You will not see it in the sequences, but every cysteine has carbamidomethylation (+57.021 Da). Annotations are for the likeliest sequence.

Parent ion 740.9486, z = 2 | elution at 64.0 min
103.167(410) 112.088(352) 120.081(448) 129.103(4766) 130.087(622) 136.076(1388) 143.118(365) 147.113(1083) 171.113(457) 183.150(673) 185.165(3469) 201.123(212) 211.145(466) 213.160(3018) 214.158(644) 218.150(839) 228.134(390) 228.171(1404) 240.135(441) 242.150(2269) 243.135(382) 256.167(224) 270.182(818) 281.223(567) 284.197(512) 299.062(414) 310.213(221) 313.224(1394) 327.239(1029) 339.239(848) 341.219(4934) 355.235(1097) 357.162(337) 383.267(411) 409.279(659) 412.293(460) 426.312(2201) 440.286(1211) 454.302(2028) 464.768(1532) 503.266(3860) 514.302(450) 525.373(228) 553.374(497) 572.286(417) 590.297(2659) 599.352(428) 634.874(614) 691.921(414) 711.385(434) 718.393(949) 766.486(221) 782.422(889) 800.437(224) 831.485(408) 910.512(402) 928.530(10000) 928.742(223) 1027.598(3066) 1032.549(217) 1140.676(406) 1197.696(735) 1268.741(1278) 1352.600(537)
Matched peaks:
147.113	y1
218.150	y2
503.266	y5
590.297	y6
718.393	y7
831.485	y8
928.530	y9
464.768	y9^2
1027.598	y10
514.302	y10^2
1140.676	y11
1197.696	y12
599.352	y12^2
1268.741	y13
634.874	y13^2
213.160	b2
284.197	b3
341.219	b4
454.302	b5
553.374	b6
129.103	y1-18
130.087	y1-17
201.123	y2-17
572.286	y6-18
910.512	y9-18
185.165	a2
313.224	a4
525.373	a6
143.118	GI-28 internal
171.113	GI internal
183.150	PL-28 internal
211.145	PL internal
242.150	LAG internal
270.182	GIV internal
310.213	IVP internal
339.239	PLK internal
355.235	LAGI internal
357.162	PGMA internal
Candidate: VLAGIVPLKSPGMAK
Conf.: confident
Could also be: none found
Molecular formula: C68H121N17O17S
Precursor error: -1.4 ppm
Matched intensity: 78%
Bond coverage: 11 of 14
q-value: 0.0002
Stretches of unproven order: V1-L2, P11-M13

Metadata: The specimen is from Clostridioides difficile 630. Conditions of this sample: strain: 630; material: spores; extract: total spore proteins, urea 8 M. The proteins had been digested by trypsin. Which instrument and fragmentation? Q Exactive HF and HCD.